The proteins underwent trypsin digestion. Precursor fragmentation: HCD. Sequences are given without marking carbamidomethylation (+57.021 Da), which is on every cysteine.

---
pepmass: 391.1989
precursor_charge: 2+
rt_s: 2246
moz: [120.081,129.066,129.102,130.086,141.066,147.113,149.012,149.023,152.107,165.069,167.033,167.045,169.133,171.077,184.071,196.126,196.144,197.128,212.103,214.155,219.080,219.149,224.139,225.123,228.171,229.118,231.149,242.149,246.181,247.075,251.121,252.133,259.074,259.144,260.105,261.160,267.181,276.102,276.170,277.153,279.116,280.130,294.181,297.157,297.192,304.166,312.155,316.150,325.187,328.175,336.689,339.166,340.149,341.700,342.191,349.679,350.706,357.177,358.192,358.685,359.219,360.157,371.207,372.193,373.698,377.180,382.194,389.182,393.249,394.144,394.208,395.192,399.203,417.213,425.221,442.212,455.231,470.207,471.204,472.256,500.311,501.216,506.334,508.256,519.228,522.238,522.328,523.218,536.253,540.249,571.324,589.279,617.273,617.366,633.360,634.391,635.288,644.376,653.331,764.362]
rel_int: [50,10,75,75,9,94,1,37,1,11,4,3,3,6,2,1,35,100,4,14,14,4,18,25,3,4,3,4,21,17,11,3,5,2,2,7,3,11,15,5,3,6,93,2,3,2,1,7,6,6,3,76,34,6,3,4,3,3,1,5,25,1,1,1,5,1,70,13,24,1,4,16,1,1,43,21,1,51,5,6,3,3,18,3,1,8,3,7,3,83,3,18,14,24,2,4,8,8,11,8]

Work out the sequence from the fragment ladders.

Neutral precursor mass: 780.383 Da, from m/z 391.1989 at charge 2+.

y-ion ladder, read starting at the C-terminus, from H2O plus a proton (19.018):
y1 147.113: +128.095 = K
y2 294.181: +147.068 = F
y3 425.221: +131.040 = M
y4 540.249: +115.028 = D
y5 653.331: +113.082 = L/I
From: last y ion; to: whole peptide (MH+); difference: 128.06 = Q

b ladder as read from the N-terminus, with a proton (1.007) as the base:
b2 242.149: +241.142 = a gap that could be L/I + Q
b3 357.177: +115.028 = D
b5 635.288: +278.111 = a gap that could be F + M
What is left from the last b ion to MH+ less water: 128.09 = K

So the match is QLDMFK, and its mass works out to 780.384 Da. Note that the steps do not separate L from I.

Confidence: confident, 99%
Annotation: {"y1+": 147.113, "y2+": 294.181, "y3+": 425.221, "y4+": 540.249, "y5+": 653.331, "b2+": 242.149, "b3+": 357.177, "b5+": 635.288, "y1-H2O+": 129.102, "y1-NH3+": 130.086, "y2-H2O+": 276.170, "y2-NH3+": 277.153, "y4-H2O+": 522.238, "y4-NH3+": 523.218, "b2-H2O+": 224.139, "b2-NH3+": 225.123, "b3-H2O+": 339.166, "b3-NH3+": 340.149, "b4-H2O+": 470.207, "b5-H2O+": 617.273, "a2+": 214.155, "p-H2O++": 382.194, "int. DM-CO": 219.080, "int. LD": 229.118, "int. DM": 247.075, "int. MF-CO": 251.121, "int. MF": 279.116, "int. LDM": 360.157, "int. DMF": 394.144, "Imm-F": 120.081}